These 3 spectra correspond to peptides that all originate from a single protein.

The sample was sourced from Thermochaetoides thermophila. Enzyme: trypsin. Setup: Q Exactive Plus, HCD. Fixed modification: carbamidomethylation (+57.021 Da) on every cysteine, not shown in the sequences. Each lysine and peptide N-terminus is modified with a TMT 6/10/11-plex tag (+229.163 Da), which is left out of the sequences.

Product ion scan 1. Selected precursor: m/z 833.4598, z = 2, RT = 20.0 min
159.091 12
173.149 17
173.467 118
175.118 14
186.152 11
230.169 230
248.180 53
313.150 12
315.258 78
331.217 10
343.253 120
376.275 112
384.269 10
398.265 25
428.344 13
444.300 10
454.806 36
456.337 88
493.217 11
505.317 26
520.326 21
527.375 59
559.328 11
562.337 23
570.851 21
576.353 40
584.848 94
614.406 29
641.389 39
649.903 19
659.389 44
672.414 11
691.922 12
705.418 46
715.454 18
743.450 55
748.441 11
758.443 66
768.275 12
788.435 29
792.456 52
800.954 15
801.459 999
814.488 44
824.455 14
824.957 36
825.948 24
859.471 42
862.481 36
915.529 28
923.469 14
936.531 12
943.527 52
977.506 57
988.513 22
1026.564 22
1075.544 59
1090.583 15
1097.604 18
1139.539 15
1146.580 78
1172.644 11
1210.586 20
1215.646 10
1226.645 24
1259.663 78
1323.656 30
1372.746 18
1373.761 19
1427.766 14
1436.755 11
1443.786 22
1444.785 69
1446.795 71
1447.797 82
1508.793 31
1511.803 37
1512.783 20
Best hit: ILASEAEM(+15.99)AEK [high, 99%]
Marked peaks: 801.46 is parent-CH4SO++, 230.17 is intact tag, 343.25 is b1, 376.28 is y1, 456.34 is b2, 1146.58 is y9-CH4SO, 315.26 is a1, 1259.66 is y10-CH4SO, 1075.54 is y8-CH4SO, 527.38 is b3, 743.45 is b5, 943.53 is b7, 814.49 is b6, 659.39 is y4-CH4SO, 859.47 is y6-CH4SO, 576.35 is y3, 1323.66 is y10, 614.41 is b4, 788.44 is y5-CH4SO, 915.53 is a7, 505.32 is y2, 1226.65 is b10-CH4SO, 988.51 is y7-CH4SO, 1026.56 is b8-CH4SO, 1210.59 is y9, 1097.60 is b9-CH4SO, 715.45 is a5, 1139.54 is y8, 923.47 is y6, 824.46 is parent-H2O++, 428.34 is a2, 559.33 is y3-NH3

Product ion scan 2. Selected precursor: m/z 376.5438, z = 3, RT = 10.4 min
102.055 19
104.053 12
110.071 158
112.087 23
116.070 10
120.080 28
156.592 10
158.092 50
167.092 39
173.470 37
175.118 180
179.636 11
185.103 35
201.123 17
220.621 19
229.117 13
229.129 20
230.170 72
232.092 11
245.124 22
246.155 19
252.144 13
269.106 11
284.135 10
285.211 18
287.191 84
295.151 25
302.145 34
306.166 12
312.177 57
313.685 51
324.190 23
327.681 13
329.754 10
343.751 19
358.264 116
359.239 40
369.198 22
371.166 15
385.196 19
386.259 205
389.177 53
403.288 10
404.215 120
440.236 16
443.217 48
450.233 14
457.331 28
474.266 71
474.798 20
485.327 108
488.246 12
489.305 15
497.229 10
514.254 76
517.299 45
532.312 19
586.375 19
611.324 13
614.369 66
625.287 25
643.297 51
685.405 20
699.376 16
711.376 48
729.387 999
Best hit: GVVEAMHR [high, 99%]
Marked peaks: 386.26 is b2, 175.12 is y1, 110.07 is immonium H, 358.26 is a2, 485.33 is b3, 287.19 is b1, 514.25 is y4, 230.17 is intact tag, 614.37 is b4, 312.18 is y2, 643.30 is y5, 158.09 is y1-NH3, 443.22 is y3, 457.33 is a3, 625.29 is y5-H2O, 295.15 is y2-NH3, 112.09 is immonium R-NH3, 685.41 is b5, 586.38 is a4, 102.06 is immonium E, 104.05 is immonium M, 156.59 is y2++, 497.23 is y4-NH3

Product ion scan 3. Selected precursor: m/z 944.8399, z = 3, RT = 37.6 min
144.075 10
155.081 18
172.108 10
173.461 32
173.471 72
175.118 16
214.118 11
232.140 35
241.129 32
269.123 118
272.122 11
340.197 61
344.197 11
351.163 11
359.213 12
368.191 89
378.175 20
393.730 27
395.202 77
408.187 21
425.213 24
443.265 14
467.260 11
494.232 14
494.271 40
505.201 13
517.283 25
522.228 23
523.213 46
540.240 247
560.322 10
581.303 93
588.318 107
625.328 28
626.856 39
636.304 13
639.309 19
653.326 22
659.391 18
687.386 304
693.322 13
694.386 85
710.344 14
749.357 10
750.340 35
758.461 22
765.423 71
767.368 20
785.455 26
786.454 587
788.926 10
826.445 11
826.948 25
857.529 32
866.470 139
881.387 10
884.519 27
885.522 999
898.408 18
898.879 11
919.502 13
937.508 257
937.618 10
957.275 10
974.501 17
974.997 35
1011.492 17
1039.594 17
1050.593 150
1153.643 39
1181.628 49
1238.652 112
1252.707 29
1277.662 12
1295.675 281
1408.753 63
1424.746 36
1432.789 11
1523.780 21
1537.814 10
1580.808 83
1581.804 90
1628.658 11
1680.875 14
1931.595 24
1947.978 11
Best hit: EGTAVVVPGNVGDIGGMIATALSVYGR [high, 99%]
Marked peaks: 885.52 is b7, 786.45 is b6, 687.39 is b5, 1295.68 is y13, 937.51 is y9, 540.24 is PGNVGD internal, 1050.59 is y10, 866.47 is y8, 269.12 is PGN internal, 1238.65 is y12, 588.32 is b4, 581.30 is y5, 1581.80 is y16 M+1, 368.19 is VPGN internal, 694.39 is y6, 1580.81 is y16, 395.20 is y3, 765.42 is y7, 1408.75 is y14, 1181.63 is y11, 494.27 is y4, 1153.64 is b10, 1424.75 is b13, 232.14 is y2, 975.00 is y20++ M+1, 857.53 is a7, 1252.71 is b11, 517.28 is b3, 425.21 is PGNVG internal, 758.46 is a6, 1523.78 is y15, 378.18 is y3-NH3, 659.39 is a5, 155.08 is PG internal, 974.50 is y20++, 1039.59 is b9, 175.12 is y1, 919.50 is y9-H2O, 1277.66 is y13-H2O, 359.21 is b1, 214.12 is NV internal, 1947.98 is y20, 272.12 is VGD internal, 560.32 is a4

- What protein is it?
  Prohibitin-like protein (CTHT_0041710, G0SAB8, Chaetomium thermophilum).

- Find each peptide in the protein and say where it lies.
  GVVEAMHR (237-244), ILASEAEMAEK (278-288), EGTAVVVPGNVGDIGGMIATALSVYGR (346-372).

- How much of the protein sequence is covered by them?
  The peptides cover 46 of the 421 residues, i.e. 11%.